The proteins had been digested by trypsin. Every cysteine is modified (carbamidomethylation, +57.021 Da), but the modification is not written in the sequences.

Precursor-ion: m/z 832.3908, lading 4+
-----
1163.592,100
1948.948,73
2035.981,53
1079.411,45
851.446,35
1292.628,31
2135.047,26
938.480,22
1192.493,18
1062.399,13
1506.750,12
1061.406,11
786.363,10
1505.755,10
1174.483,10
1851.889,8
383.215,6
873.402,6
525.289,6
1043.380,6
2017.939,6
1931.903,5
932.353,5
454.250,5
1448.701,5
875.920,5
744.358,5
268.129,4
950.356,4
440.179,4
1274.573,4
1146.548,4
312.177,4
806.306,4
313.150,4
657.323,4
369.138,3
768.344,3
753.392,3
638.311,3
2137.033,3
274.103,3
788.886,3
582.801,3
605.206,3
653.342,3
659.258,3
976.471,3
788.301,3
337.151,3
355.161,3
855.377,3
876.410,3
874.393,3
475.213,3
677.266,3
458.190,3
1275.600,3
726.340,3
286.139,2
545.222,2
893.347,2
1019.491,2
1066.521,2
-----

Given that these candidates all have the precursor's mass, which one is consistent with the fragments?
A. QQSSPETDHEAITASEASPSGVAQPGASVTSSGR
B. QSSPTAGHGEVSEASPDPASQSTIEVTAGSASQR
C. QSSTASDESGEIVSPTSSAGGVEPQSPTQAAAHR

Selected: C, QSSTASDESGEIVSPTSSAGGVEPQSPTQAAAHR.

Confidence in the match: firm
Peak identities: 312.18 (y2 +HR); 383.22 (y3 +A); 454.25 (y4 +A); 525.29 (y5 +A); 653.34 (y6 +Q); 851.45 (y8 +PT); 938.48 (y9 +S); 1066.52 (y10 +Q); 1163.59 (y11 +P); 1292.63 (y12 +E); 1448.70 (y14 +GV); 1505.76 (y15 +G); 788.89 (y16++ +A); 875.92 (y18++ +SS); 1851.89 (y19 +T); 1948.95 (y20 +P); 2035.98 (y21 +S); 2135.05 (y22 +V); 475.21 (b5); 677.27 (b7 +SD); 806.31 (b8 +E); 893.35 (b9 +S); 950.36 (b10 +G); 1079.41 (b11 +E); 1192.49 (b12 +I); 1146.55 (y11-NH3); 1275.60 (y12-NH3); 638.31 (y12-NH3++); 744.36 (y15-H2O++); 1931.90 (y20-NH3); 2017.94 (y21-H2O); 458.19 (b5-NH3); 545.22 (b6-NH3); 659.26 (b7-H2O); 788.30 (b8-H2O); 932.35 (b10-H2O); 1061.41 (b11-H2O); 1062.40 (b11-NH3); 1174.48 (b12-H2O); 268.13 (internal SPT-H2O); 274.10 (internal ASD); 286.14 (internal SPT); 313.15 (internal PQS); 337.15 (internal EPQ-H2O); 355.16 (internal EPQ); 1506.75 (y15 iso1)